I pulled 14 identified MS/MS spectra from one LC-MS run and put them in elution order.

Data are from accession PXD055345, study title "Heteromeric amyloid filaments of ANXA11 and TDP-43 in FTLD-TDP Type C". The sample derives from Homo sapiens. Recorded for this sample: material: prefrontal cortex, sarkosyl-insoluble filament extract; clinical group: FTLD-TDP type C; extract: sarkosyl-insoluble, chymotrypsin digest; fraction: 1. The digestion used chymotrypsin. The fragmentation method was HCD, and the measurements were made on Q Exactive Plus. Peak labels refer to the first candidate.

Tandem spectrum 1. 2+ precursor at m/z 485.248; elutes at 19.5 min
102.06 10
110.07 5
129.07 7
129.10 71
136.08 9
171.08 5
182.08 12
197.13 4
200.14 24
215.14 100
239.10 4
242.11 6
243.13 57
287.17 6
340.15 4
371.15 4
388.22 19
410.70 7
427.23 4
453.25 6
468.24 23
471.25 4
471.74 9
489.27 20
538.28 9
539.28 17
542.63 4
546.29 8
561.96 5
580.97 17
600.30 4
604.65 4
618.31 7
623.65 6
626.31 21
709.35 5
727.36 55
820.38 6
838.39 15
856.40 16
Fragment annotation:
182.08	y1
239.10	y2
340.15	y3
468.24	y4
539.28	y5
626.31	y6
727.36	y7
856.40	y8
243.13	b2
709.35	y7-H2O
838.39	y8-H2O
215.14	a2
200.14	int(AK)
287.17	int(SAK)
388.22	int(TSAK)
102.06	Imm-E
136.08	Imm-Y
Shortlist:
- IETSAKTGY	0.99
Mods: none
Calculated mass: 968.4815 Da

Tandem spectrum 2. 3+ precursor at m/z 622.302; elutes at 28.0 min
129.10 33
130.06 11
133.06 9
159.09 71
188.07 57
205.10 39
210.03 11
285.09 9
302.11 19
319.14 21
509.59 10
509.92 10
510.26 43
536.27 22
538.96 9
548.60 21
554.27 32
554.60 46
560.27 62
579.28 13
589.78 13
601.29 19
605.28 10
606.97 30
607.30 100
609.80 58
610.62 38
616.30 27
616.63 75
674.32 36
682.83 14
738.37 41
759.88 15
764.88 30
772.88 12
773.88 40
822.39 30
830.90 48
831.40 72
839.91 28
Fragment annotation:
205.10	y1
319.14	y2
536.27	y12^3
579.28	y13^3
609.80	b9^2
674.32	b10^2
738.37	b11^2
773.88	b12^2
830.90	b13^2
302.11	y2-NH3
764.88	b12-H2O^2
822.39	b13-NH3^2
616.30	parent-H2O^3
616.63	parent-NH3^3
159.09	Imm-W
831.40	b13^2 isotope
Shortlist:
- EEKRRQFEDEKANW	0.90
Mods: none
Calculated mass: 1863.8864 Da
From protein: Septin-7 (SEPTIN7, Q16181)

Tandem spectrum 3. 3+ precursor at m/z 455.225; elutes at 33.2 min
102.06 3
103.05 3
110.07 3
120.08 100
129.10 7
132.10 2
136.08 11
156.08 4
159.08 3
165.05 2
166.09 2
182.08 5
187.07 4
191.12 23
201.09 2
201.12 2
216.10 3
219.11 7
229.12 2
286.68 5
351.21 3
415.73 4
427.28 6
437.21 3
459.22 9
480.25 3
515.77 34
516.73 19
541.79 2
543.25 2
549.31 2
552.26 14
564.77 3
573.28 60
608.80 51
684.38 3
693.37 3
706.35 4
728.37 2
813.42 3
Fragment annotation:
132.10	y1
286.68	y4^2
351.21	y5^2
415.73	y6^2
480.25	y7^2
515.77	y8^2
573.28	y9^2
608.80	y10^2
219.11	b2
427.28	y3-NH3
684.38	y5-NH3
813.42	y6-NH3
564.77	y9-NH3^2
191.12	a2
159.08	int(AD-CO)
187.07	int(AD)
201.09	int(AE)
543.25	int(EEQR)
102.06	Imm-E
120.08	Imm-F
Shortlist:
- FADAEEEQRRL	0.99
Mods: none
Calculated mass: 1362.6528 Da
From protein: Vesicle-fusing ATPase (NSF, P46459)

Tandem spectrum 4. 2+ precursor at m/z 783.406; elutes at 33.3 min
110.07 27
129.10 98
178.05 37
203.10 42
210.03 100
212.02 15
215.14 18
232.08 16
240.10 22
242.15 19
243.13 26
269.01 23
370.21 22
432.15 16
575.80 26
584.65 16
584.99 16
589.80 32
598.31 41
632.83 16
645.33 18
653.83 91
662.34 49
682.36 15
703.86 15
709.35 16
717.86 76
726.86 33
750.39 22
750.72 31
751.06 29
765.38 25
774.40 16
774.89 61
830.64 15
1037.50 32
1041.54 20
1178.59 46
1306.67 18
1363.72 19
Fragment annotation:
662.34	y13^2
726.86	y14^2
243.13	b2
1041.54	b11
1178.59	b12
589.80	b12^2
1306.67	b13
653.83	b13^2
717.86	b14^2
242.15	y2-H2O
370.21	y3-H2O
709.35	b14-NH3^2
215.14	a2
774.40	parent-H2O^2
774.89	parent-NH3^2
110.07	Imm-H
Shortlist:
- LEGGAIREGGTHQQL	0.90
Mods: none
Calculated mass: 1564.7958 Da
From protein: Antigen peptide transporter 1 (TAP1, Q03518)

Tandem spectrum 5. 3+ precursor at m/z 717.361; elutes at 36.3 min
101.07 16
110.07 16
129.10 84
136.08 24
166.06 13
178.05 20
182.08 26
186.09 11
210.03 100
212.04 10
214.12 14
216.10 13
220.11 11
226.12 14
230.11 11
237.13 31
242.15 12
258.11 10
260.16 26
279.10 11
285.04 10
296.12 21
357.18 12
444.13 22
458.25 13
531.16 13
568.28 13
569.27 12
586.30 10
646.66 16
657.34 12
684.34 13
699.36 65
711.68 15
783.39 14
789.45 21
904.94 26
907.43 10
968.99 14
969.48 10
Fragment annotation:
182.08	y1
296.12	y2
904.94	y16^2
968.99	y17^2
684.34	y18^3
214.12	b2
279.10	y2-NH3
711.68	parent-NH3^3
101.07	Imm-Q
136.08	Imm-Y
Shortlist:
- VNKGLNTDELGQKEEAKNY	0.90
Mods: none
Calculated mass: 2149.0651 Da
From protein: Spartin (SPART, Q8N0X7)

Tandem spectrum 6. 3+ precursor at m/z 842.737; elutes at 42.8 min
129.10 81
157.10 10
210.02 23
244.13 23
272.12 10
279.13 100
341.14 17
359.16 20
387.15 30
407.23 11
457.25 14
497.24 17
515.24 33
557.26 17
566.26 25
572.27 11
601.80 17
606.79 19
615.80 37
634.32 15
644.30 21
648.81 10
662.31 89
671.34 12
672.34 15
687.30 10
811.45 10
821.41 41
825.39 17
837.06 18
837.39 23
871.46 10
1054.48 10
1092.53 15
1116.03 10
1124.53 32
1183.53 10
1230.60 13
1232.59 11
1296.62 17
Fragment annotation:
279.13	y2
407.23	y3
1054.48	y8
1183.53	y9
1296.62	y10
648.81	y10^2
566.26	b10^2
1230.60	b11
615.80	b11^2
672.34	b12^2
1124.53	b19^2
557.26	b10-H2O^2
606.79	b11-H2O^2
1116.03	b19-NH3^2
821.41	parent-CH4SO^3
837.06	parent-NH3^3
Shortlist:
- KNRDVEMGNSVIEENEM(+15.99)KKPY	0.90
Mods: oxidation on M17
Calculated mass: 2525.1890 Da
From protein: Excitatory amino acid transporter 1 (SLC1A3, P43003)

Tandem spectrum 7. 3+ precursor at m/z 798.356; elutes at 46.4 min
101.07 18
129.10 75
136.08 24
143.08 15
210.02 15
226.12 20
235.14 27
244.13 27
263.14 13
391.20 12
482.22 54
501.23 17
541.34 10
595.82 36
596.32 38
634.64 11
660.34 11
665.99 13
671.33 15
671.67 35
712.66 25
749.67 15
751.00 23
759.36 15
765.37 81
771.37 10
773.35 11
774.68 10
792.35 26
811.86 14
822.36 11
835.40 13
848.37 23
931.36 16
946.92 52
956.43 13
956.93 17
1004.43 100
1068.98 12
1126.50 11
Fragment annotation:
482.22	y3
848.37	y7
811.86	y13^2
946.92	y16^2
1004.43	y17^2
712.66	y18^3
751.00	y19^3
774.68	y20^3
143.08	b2
501.23	b5
771.37	b8
773.35	b14^2
956.43	b18^2
792.35	parent-H2O^3
956.93	b18^2 isotope
Shortlist:
- AADKDGNVTC(+57.02)EREVPGPDC(+57.02)RF	0.90
Mods: carbamidomethylation on C10 and carbamidomethylation on C19
Calculated mass: 2392.0536 Da
From protein: Fascin (FSCN1, Q16658)

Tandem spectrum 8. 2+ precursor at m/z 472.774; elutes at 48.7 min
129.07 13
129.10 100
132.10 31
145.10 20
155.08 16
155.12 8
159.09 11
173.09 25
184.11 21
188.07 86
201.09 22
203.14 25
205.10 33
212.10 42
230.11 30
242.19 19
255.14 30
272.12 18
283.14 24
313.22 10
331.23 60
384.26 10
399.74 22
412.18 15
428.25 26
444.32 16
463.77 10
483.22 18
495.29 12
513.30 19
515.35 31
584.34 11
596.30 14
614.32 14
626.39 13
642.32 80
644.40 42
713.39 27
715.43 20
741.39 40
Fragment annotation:
132.10	y1
203.14	y2
331.23	y3
444.32	y4
515.35	y5
644.40	y6
715.43	y7
129.07	b2
230.11	b3
313.22	y3-H2O
626.39	y6-H2O
399.74	y8-H2O^2
428.25	y9-H2O^2
212.10	b3-H2O
283.14	b4-H2O
412.18	b5-H2O
483.22	b6-H2O
596.30	b7-H2O
463.77	parent-H2O^2
145.10	int(TA-CO)
155.08	int(TA-H2O)
173.09	int(TA)
201.09	int(AE)
242.19	int(IK)
272.12	int(AEA)
Shortlist:
- AGTAEAIKAL	0.99
Mods: none
Calculated mass: 943.5338 Da
From protein: Glutamine amidotransferase-like class 1 domain-containing protein 3, mitochondrial (GATD3, P0DPI2)

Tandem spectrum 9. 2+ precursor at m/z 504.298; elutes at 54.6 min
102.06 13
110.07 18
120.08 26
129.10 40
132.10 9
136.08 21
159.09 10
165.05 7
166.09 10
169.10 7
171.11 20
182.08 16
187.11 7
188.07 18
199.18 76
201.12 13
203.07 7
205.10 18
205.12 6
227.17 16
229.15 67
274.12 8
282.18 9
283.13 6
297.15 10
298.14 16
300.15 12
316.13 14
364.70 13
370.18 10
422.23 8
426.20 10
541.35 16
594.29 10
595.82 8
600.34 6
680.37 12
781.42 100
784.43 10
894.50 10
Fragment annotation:
182.08	y1
283.13	y2
680.37	y5
781.42	y6
894.50	y7
227.17	b2
199.18	a2
136.08	Imm-Y
Shortlist:
- LITQRITY	0.99
Mods: none
Calculated mass: 1006.5811 Da
From protein: RNA-binding protein Nova-1 (NOVA1, P51513)

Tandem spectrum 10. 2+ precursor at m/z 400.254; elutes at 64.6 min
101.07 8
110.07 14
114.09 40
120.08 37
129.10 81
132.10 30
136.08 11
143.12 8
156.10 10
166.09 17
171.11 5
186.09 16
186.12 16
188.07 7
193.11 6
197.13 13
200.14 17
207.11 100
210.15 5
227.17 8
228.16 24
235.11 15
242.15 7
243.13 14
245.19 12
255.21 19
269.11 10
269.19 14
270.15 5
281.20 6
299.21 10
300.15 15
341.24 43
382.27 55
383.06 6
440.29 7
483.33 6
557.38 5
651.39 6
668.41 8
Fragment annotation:
132.10	y1
200.14	b2
483.33	b5
668.41	b7
114.09	y1-H2O
242.15	y2-H2O
243.13	y2-NH3
300.15	y3-NH3
651.39	b7-NH3
101.07	Imm-Q
Shortlist:
- AKLGIGQL	0.90
Mods: none
Calculated mass: 798.4963 Da
From protein: LETM1 domain-containing protein 1 (LETMD1, Q6P1Q0)

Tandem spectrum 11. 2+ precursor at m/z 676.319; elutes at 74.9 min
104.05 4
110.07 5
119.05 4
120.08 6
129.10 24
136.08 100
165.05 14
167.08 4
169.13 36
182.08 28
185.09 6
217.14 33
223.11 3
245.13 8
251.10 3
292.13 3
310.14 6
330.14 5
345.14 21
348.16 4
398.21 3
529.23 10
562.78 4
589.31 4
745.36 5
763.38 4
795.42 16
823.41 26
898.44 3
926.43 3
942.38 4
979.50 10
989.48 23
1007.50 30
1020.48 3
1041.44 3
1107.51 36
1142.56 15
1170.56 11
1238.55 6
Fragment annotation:
182.08	y1
345.14	y2
529.23	y4
1020.48	y8
1107.51	y9
1238.55	y10
245.13	b2
589.31	b5
823.41	b7
1007.50	b9
1170.56	b10
989.48	b9-H2O
217.14	a2
795.42	a7
979.50	a9
1142.56	a10
167.08	int(PS-H2O)
185.09	int(PS)
223.11	int(SY-CO)
251.10	int(SY)
330.14	int(PSY-H2O)
348.16	int(PSY)
104.05	Imm-M
120.08	Imm-F
136.08	Imm-Y
Shortlist:
- LMSTRSFPSYY	0.99
Mods: none
Calculated mass: 1350.6278 Da
From protein: Neurofilament light polypeptide (NEFL, P07196)

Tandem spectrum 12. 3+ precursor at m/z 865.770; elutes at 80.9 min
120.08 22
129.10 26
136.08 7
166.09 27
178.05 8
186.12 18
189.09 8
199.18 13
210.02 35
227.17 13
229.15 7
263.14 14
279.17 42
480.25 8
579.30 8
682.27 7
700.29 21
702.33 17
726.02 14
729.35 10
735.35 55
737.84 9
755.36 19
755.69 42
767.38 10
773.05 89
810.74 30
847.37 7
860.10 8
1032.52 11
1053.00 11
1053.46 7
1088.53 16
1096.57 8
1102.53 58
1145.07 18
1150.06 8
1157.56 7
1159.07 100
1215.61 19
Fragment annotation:
166.09	y1
279.17	y2
1032.52	y19^2
1096.57	y20^2
189.09	b2
579.30	b11^2
737.84	b14^2
1053.00	b20^2
1102.53	b21^2
1159.07	b22^2
1215.61	b23^2
1150.06	b22-H2O^2
860.10	parent-NH3^3
120.08	Imm-F
Shortlist:
- STSQKISRPGDSDDSRSVNSVLLF	0.90
Mods: none
Calculated mass: 2594.2936 Da
From protein: Heterogeneous nuclear ribonucleoprotein L (HNRNPL, P14866)

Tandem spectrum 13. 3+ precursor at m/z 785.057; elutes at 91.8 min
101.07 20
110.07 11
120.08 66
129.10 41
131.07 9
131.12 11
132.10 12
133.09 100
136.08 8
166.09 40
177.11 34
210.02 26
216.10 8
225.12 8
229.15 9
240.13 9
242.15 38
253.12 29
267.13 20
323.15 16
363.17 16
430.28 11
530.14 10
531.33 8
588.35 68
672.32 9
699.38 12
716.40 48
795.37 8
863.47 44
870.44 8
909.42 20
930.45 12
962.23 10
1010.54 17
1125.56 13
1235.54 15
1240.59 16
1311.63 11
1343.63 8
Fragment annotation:
132.10	y1
430.28	y4
531.33	y5
588.35	y6
716.40	y7
863.47	y8
1010.54	y9
1125.56	y10
1240.59	y11
1311.63	y12
242.15	b2
870.44	b8
1343.63	b13
672.32	b13^2
699.38	y7-NH3
225.12	b2-NH3
177.11	b3-NH3^2
216.10	int(SQ)
101.07	Imm-Q
120.08	Imm-F
Shortlist:
- LQKPSQGMTAADDFFQGTRAAL	0.99
Mods: none
Calculated mass: 2352.1532 Da
From protein: Dihydropyrimidinase-related protein 1 (CRMP1, Q14194)

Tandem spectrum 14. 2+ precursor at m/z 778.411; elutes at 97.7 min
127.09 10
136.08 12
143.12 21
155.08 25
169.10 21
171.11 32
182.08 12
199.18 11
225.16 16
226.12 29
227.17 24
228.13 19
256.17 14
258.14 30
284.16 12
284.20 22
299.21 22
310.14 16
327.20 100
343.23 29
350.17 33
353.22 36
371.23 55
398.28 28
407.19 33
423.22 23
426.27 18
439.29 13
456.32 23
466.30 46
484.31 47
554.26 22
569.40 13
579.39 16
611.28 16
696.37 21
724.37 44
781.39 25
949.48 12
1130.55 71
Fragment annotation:
182.08	y1
350.17	y3
407.19	y4
1130.55	y11
171.11	b2
327.20	b4
426.27	b5
143.12	a2
299.21	a4
398.28	a5
226.12	int(GPA)
228.13	int(GIG)
256.17	int(VVG)
310.14	int(PPD)
353.22	int(VGVP)
423.22	int(PPDI)
554.26	int(PPDIM)
611.28	int(PPDIMG)
136.08	Imm-Y
Shortlist:
- AVVGVPPDIMGIGPAY	0.90
Mods: none
Calculated mass: 1554.8116 Da
From protein: 3-ketoacyl-CoA thiolase, peroxisomal (ACAA1, P09110)